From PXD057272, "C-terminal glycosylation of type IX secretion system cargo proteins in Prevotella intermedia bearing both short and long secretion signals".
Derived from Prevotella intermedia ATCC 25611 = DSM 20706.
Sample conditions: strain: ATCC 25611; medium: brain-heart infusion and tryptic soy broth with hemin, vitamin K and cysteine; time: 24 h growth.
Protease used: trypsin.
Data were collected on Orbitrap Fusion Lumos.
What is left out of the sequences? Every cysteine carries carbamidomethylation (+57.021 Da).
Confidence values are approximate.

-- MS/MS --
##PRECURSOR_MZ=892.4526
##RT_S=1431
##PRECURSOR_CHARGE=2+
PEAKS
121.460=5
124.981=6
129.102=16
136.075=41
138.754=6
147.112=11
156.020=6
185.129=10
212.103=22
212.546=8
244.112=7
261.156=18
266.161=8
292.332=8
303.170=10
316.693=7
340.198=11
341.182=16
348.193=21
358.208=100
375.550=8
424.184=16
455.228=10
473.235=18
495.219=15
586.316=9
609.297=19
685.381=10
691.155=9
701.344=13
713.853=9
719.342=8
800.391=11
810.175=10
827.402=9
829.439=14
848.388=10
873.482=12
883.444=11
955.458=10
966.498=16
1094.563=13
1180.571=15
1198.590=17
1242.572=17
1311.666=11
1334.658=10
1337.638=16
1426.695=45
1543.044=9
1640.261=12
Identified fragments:
m/z 147.112: y1
m/z 261.156: y2
m/z 358.208: y3
m/z 473.235: y4
m/z 586.316: y5
m/z 701.344: y6
m/z 829.439: y7
m/z 966.498: y8
m/z 1094.563: y9
m/z 1337.638: y11
m/z 800.391: y13(2+)
m/z 185.129: b2
m/z 348.193: b3
m/z 955.458: b8
m/z 1198.590: b10
m/z 1311.666: b11
m/z 1426.695: b12
m/z 713.853: b12(2+)
m/z 129.102: y1-18
m/z 340.198: y3-18
m/z 341.182: y3-17
m/z 455.228: y4-18
m/z 827.402: y14-17(2+)
m/z 1180.571: b10-18
m/z 883.444: precursor-18(2+)
m/z 212.103: internal-PN
m/z 266.161: internal-HK
m/z 136.075: imm. Y
Candidates, best first: {"LAYVDQQHKDIDPNK": 0.99}
Formula: C78H122N22O26; Theoretical neutral mass: 1782.8901 Da; Bonds covered: 12 of 14; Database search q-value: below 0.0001; Taxon: Prevotella intermedia; Measured neutral mass: 1782.891 Da